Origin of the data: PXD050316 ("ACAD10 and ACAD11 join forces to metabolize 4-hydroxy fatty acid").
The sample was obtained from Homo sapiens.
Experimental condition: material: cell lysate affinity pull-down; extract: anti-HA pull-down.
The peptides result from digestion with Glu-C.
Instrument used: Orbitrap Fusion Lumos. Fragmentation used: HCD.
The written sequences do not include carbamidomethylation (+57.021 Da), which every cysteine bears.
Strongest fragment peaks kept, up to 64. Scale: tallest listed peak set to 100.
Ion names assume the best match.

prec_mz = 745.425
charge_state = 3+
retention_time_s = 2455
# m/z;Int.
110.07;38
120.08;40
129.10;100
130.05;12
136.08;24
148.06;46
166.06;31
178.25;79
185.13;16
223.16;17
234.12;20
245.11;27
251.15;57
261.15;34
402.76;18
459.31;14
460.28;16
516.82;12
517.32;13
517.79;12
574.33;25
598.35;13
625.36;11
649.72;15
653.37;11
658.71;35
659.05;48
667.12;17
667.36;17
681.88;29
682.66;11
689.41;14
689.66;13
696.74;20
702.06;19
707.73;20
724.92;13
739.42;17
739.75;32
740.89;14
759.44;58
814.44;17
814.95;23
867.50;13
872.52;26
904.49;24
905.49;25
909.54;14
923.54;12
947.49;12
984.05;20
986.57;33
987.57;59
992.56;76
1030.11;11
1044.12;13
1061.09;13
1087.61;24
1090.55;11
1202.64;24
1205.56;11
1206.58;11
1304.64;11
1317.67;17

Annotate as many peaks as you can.
y1 (148.06); y2 (261.15); y6 (759.44); y7 (872.52); y8 (986.57); y9 (1087.61); y10 (1202.64); y11 (1317.67); y17++ (992.56); y18++ (1061.09); y18+++ (707.73); b2 (251.15); b7++ (402.76); b8++ (459.31); b9++ (516.82); b10++ (574.33); b12++ (681.88); b16++ (923.54); b17++ (987.57); b18++ (1044.12); y1-H2O (130.05); y17-NH3++ (984.05); a2 (223.16); precursor-H2O+++ (739.42); precursor-NH3+++ (739.75); imm H (110.07); b9++ 13C (517.32)

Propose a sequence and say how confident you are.
IHGLRKVIDDTNITRLQLE - very strong, 99%